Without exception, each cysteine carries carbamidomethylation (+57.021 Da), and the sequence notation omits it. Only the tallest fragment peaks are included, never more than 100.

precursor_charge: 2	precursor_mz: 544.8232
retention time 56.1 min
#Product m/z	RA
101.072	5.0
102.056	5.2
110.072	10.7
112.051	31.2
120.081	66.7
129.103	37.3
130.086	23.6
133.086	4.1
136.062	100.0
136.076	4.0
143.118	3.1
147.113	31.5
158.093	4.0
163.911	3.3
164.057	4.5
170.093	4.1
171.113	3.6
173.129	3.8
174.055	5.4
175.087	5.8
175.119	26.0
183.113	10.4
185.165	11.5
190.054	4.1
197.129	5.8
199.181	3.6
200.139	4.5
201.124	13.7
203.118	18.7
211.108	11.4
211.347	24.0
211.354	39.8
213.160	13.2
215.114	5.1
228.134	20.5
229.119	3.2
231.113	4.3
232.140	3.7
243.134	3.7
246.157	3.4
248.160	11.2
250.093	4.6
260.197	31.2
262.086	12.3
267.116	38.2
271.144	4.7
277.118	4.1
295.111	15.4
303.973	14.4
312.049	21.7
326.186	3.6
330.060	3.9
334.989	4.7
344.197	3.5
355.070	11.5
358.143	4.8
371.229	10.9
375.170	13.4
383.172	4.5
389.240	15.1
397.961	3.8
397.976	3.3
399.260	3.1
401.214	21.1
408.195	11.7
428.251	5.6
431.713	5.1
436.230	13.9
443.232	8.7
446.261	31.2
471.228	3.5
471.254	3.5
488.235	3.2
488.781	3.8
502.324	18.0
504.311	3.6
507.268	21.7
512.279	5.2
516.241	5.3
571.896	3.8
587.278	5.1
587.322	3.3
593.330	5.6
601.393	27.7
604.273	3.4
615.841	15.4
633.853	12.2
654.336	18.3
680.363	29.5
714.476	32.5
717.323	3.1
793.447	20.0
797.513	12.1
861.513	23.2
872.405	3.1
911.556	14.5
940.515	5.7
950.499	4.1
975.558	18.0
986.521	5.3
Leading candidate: INM(ox)LVIELK
ID confidence: 0.99
Competing matches: none
Modified residues: oxidation on M3; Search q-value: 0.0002
Ion assignments: imm. E 102.056, y(1)-H2O 129.103, y(1)-NH3 130.086, y(1) 147.113, a(2) 200.139, b(2)-NH3 211.108, b(2) 228.134, y(2) 260.197, b(3)-NH3 358.143, y(3)-H2O 371.229, b(3) 375.170, y(3) 389.240, b(4)-NH3 471.228, y(4) 502.324, b(5) 587.322, y(5) 601.393, y(6) 714.476, y(7)-CH4SO 797.513, y(7) 861.513, y(8)-CH4SO 911.556, y(8) 975.558

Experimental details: The biological material was derived from Mus musculus. Conditions of this sample: material: brain hemisphere dissociated cells; genotype: wild type (R6/2 littermate); treatment: not cross-linked; extract: oligo(dT) pull-down of RNA-bound peptides; method: Q Exactive HF, C18 nanoLC, DDA. The peptides come from proteins digested with trypsin. Fragmentation was done with HCD.